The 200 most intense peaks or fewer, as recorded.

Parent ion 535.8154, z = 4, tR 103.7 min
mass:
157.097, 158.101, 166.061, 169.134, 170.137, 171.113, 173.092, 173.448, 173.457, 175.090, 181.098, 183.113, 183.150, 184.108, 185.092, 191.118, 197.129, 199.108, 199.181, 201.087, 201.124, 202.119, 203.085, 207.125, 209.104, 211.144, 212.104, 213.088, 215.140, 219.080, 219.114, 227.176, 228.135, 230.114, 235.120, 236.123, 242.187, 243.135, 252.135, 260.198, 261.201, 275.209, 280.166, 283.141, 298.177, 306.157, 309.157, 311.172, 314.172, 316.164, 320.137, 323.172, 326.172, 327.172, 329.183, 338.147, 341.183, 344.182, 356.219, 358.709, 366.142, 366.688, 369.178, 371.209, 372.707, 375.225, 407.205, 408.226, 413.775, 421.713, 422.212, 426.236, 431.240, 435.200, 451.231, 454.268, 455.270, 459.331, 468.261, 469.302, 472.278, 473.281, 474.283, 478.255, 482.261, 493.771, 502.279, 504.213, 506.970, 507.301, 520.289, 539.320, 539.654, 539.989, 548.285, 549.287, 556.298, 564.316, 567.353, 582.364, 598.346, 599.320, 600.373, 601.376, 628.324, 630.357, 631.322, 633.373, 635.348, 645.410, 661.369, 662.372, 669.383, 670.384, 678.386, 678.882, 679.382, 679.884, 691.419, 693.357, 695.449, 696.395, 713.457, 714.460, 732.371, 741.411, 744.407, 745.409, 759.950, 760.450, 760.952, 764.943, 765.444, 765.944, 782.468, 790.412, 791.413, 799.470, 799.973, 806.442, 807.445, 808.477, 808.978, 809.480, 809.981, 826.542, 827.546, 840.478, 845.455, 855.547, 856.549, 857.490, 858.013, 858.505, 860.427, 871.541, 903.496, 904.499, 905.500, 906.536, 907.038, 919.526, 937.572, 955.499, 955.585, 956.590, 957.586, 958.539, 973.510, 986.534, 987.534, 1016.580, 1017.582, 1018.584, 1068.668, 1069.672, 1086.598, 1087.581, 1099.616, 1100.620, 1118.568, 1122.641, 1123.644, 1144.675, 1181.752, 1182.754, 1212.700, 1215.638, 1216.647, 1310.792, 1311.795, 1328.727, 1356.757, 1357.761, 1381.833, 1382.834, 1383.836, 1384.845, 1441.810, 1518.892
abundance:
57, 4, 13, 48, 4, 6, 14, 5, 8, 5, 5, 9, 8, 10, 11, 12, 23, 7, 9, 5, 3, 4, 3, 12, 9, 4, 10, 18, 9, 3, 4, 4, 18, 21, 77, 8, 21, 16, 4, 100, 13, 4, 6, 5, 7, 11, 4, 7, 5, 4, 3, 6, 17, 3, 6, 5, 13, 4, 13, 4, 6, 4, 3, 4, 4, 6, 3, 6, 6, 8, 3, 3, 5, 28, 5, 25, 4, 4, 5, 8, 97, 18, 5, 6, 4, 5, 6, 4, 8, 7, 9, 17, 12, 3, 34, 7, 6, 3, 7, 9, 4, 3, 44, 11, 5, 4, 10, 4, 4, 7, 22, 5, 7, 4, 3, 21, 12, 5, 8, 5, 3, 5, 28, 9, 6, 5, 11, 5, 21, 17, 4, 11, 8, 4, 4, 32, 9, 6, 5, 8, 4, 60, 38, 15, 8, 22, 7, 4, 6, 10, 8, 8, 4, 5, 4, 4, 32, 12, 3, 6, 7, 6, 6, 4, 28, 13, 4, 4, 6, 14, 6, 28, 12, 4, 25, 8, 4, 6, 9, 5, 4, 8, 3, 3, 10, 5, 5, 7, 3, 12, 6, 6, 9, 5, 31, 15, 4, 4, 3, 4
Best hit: VGATPVPHAEILELIKPDLK
Confidence: 99%
Competing matches: nothing close
Mods: none; Molecular formula: C99H166N24O28; Theoretical neutral mass: 2139.2303 Da; Precursor mass error: +1.0 ppm; Share of listed intensity explained: 69%; Cleavages seen: 17 of 19; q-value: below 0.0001; From protein: NLPA lipoprotein (metQ, D5RAR6)
Peak annotations:
157.097: b2
158.101: b2 isotope
169.134: int PV-CO
170.137: int PV-CO isotope
171.113: int TP-CO
173.092: int AT
181.098: int TP-H2O
185.092: int PD-CO
197.129: int PV
199.108: int TP
199.181: int IL-CO
201.087: int AE
207.125: int PH-CO
209.104: int HA
212.104: int GAT-H2O
213.088: int PD
215.140: int EI-CO
227.176: int IL
228.135: b3
230.114: int GAT
235.120: int PH
236.123: int PH isotope
242.187: y2-H2O
243.135: int EI
260.198: y2
261.201: y2 isotope
280.166: int TPV-H2O
298.177: int TPV
306.157: int PHA
311.172: b4-H2O
314.172: int AEI
320.137: int HAE-H2O
326.172: int PDL
327.172: int PDL isotope
329.183: b4
338.147: int HAE
341.183: int KPD
356.219: int EIL
371.209: b8-H2O++
375.225: y3
408.226: b5-H2O
413.775: y7++
426.236: b5
431.240: int PVPH
435.200: int PHAE
451.231: int HAEI
454.268: y4-H2O
455.270: y4-H2O isotope
469.302: int ILEL
472.278: y4
473.281: y4 isotope
474.283: y4 2nd isotope
502.279: int PVPHA
506.970: y13+++
507.301: y13+++ isotope
539.320: y14+++
539.654: y14+++ isotope
539.989: y14+++ 2nd isotope
548.285: int PHAEI
549.287: int PHAEI isotope
582.364: y5-H2O
600.373: y5
601.376: y5 isotope
631.322: int PVPHAE
661.369: int PHAEIL
662.372: int PHAEIL isotope
691.419: y12++
695.449: y6-H2O
713.457: y6
714.460: y6 isotope
741.411: b8-H2O
759.950: y13++
760.450: y13++ isotope
760.952: y13++ 2nd isotope
799.470: y14-H2O++
799.973: y14-H2O++ isotope
808.477: y14++
808.978: y14++ isotope
809.480: y14++ 2nd isotope
809.981: y14++ 3rd isotope
826.542: y7
827.546: y7 isotope
858.013: y15++
906.536: y16++
907.038: y16++ isotope
937.572: y8-H2O
955.585: y8
956.590: y8 isotope
957.586: y8 2nd isotope
1068.668: y9
1069.672: y9 isotope
1181.752: y10
1182.754: y10 isotope
1310.792: y11
1311.795: y11 isotope
1381.833: y12
1382.834: y12 isotope
1383.836: y12 2nd isotope
1384.845: y12 3rd isotope
1518.892: y13

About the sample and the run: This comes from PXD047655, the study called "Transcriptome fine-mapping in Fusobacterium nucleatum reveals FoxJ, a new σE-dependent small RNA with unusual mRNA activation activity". Taxonomy: Fusobacterium nucleatum subsp. nucleatum ATCC 23726. Sample conditions: strain: ATCC 23726; material: cells; genome: NZ_CP028109.1. Proteins were subjected to digestion with trypsin. The instrument in this experiment was Orbitrap Fusion; ions were fragmented by HCD.